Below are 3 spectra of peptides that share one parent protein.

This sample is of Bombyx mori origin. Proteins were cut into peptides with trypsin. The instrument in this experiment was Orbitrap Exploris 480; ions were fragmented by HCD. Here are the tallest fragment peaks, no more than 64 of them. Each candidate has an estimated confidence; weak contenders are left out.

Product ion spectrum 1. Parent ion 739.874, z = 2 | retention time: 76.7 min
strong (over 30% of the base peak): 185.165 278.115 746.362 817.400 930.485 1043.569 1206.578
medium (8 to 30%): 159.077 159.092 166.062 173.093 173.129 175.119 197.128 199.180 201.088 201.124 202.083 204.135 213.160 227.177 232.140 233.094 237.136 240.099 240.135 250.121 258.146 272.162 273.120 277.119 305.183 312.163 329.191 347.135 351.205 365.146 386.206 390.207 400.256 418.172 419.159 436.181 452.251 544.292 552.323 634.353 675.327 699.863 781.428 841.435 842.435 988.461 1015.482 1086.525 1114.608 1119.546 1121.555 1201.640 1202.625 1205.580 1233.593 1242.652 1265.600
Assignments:
y(1) +R 175.119
y(2) +G 232.140
y(3) +P 329.191
y(6) +MSQ 675.327
y(7) +A 746.362
y(8) +A 817.400
y(9) +I 930.485
y(10) +I 1043.569
y(11) +A 1114.608
y(12) +S 1201.640
b(2) +YN 278.115
b(3) +S 365.146
b(4) +A 436.181
y(3)-NH3 312.163
b(3)-H2O 347.135
b(4)-H2O 418.172
b(4)-NH3 419.159
a(2) 250.121
SA internal 159.077
II-CO internal 199.180
NS internal 202.083
II internal 227.177
SAI internal 272.162
NSA internal 273.120
NSAI internal 386.206
Call: YNSAIIAAMSQPGR 99%

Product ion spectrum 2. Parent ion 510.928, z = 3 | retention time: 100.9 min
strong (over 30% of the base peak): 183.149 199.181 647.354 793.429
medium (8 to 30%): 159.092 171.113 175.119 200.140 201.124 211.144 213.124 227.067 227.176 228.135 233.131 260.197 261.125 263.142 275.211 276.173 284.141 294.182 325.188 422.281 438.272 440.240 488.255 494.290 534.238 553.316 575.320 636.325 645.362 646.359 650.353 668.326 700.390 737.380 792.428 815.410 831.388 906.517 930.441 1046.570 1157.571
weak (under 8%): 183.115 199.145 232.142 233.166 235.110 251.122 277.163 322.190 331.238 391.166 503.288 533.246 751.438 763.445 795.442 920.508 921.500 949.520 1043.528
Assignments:
y(2) +KK 275.211
y(3) +F 422.281
y(4) +M 553.316
y(4)^2 277.163
y(5) +F 700.390
y(6) +D 815.410
y(7) +D 930.441
y(8) +L 1043.528
y(9) +N 1157.571
b(2) +YP 261.125
b(4) +IN 488.255
b(7) +LDD 831.388
a(2) 233.131
Call: YPINLDDFMFKK 99%

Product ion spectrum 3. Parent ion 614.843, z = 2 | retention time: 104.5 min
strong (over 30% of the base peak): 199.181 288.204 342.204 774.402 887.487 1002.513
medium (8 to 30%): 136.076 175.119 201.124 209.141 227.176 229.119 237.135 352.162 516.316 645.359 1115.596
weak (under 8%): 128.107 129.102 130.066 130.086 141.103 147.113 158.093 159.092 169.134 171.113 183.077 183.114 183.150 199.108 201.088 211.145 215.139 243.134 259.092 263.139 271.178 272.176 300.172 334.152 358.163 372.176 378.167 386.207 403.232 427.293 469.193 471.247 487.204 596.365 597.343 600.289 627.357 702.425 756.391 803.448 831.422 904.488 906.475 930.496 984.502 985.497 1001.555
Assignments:
y(1) +R 175.119
y(2) +L 288.204
y(3) +D 403.232
y(4) +L 516.316
y(5) +E 645.359
y(6) +E 774.402
y(7) +L 887.487
y(8) +D 1002.513
y(9) +L 1115.596
b(2) +LL 227.176
b(3) +D 342.204
y(1)-NH3 158.093
y(2)-NH3 271.178
y(3)-NH3 386.207
y(6)-H2O 756.391
y(8)-H2O 984.502
a(2) 199.181
LD-CO internal 201.124
LE-CO internal 215.139
LD internal 229.119
LE internal 243.134
EE internal 259.092
DLE internal 358.163
LEE internal 372.176
LDLE internal 471.247
DLEE internal 487.204
y(8)-H2O iso1 985.497
Call: LLDLEELDLR 99%

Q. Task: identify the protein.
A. Uncharacterized protein (A0A8R2LV52).

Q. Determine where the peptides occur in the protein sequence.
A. YPINLDDFMFKK (102-113), LLDLEELDLR (239-248), YNSAIIAAMSQPGR (785-798).

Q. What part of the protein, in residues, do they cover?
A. 4% of the protein: 36 of 855 residues.